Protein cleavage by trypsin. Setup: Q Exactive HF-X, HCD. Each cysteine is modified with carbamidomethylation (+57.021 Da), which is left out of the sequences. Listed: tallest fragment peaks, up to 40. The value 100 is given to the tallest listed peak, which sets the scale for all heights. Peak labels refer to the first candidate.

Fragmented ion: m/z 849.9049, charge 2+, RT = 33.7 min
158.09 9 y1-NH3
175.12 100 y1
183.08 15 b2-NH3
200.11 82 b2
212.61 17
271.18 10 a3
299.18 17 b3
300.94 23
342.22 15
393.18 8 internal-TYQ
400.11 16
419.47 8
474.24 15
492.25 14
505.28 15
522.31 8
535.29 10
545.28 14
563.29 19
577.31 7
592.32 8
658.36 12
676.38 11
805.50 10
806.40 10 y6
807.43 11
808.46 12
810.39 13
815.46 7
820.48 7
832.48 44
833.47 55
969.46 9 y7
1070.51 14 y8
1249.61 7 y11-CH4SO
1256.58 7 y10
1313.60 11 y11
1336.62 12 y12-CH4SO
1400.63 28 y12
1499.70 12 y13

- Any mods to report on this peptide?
  Yes, list oxidation on M12.

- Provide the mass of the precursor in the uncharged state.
  The calculation (m/z − 1.00728) × 2 returns 1697.795 Da.

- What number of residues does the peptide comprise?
  The peptide has 15 residues.

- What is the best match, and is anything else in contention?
  1. AQVSGGETYQQM(ox)LDR (firm)

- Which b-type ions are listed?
  b2 and b3.

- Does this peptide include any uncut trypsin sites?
  Missed sites: 0.

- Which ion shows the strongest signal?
  m/z 175.12 corresponds to y1, i.e. the last residue (R), charge 1+.

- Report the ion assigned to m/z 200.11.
  That's b2 at m/z 200.11, in other words the first 2 residues (AQ), charge 1+.